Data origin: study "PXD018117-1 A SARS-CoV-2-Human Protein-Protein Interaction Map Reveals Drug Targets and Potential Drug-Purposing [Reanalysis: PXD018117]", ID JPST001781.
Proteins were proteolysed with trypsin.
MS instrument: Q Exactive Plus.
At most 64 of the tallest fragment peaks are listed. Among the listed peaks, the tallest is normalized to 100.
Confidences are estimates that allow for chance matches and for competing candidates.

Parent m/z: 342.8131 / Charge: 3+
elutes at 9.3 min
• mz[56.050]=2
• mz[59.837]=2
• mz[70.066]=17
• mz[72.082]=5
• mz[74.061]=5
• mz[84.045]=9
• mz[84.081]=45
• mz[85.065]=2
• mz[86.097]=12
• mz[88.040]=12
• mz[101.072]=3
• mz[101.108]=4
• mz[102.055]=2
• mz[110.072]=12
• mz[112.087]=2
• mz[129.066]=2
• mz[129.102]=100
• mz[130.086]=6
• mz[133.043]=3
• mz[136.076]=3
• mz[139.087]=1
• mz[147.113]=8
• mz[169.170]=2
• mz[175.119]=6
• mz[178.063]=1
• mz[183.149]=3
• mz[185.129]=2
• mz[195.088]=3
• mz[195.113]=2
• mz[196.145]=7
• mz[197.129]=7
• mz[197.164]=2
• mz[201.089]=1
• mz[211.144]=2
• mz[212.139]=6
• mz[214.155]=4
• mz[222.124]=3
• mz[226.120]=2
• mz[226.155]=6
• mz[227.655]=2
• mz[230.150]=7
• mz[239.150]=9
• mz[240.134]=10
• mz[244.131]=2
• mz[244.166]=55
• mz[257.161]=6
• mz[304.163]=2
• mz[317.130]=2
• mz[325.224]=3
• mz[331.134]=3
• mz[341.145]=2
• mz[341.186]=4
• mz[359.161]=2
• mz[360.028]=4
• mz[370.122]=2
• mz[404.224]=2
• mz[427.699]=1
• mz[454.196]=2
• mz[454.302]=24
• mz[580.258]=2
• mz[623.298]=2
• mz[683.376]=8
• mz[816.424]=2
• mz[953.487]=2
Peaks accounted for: y1 147.113; y1++ 74.061; y4 580.258; y5++ 359.161; y6++ 427.699; y1-H2O 129.102; y1-NH3 130.086; a1 88.040; imm. K-NH3 84.081; imm. L/I 86.097; imm. K 101.108; imm. H 110.072; imm. C(cam) 133.043
Ranked matches:
#1 DGHHC[Carbamidomethyl]C[Carbamidomethyl]LK (90%)
Calculated mass: 1025.4171 Da
Precursor mass error: +0.3 ppm
Intensity explained: 44%
Bond coverage: 4 of 7
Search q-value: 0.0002
Residues the ladder does not order: D1-G2, C5-L7